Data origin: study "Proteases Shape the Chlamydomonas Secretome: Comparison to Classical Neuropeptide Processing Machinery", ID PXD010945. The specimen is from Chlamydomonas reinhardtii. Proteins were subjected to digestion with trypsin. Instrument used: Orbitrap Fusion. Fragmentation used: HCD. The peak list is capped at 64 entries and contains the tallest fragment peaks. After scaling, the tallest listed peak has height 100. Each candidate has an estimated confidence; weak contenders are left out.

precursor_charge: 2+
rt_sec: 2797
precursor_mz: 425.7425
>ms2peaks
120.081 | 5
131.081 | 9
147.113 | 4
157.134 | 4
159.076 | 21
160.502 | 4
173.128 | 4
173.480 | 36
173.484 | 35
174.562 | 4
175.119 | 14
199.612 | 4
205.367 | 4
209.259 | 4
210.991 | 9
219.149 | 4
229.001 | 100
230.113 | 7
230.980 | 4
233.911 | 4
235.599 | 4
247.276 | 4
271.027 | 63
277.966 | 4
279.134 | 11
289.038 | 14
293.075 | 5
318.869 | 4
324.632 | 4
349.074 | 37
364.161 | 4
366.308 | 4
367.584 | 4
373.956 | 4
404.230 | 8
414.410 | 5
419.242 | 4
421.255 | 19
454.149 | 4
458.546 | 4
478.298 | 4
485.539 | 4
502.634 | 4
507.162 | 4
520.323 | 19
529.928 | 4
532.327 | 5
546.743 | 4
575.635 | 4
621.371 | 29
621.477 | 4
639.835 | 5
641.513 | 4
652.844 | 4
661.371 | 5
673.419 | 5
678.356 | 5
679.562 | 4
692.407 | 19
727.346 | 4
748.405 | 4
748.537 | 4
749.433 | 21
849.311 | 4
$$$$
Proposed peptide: TGATVFVR (almost certain)
Chemical formula: C38H63N11O11
Mass error: -0.5 ppm
Share of listed intensity explained: 26%
Backbone bonds with an ion: 6 of 7
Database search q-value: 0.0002
Protein: MYND-type domain-containing protein (CHLRE_17g738950v5, A0A2K3CRL4)
Residues: 95-102
Taxon: Chlamydomonas reinhardtii
Neutral mass: 849.470 Da
Ion assignments: 175.119 is y1, 421.255 is y3, 520.323 is y4, 621.371 is y5, 692.407 is y6, 749.433 is y7, 159.076 is b2, 230.113 is b3, 404.230 is y3-NH3, 131.081 is a2, 120.081 is immonium F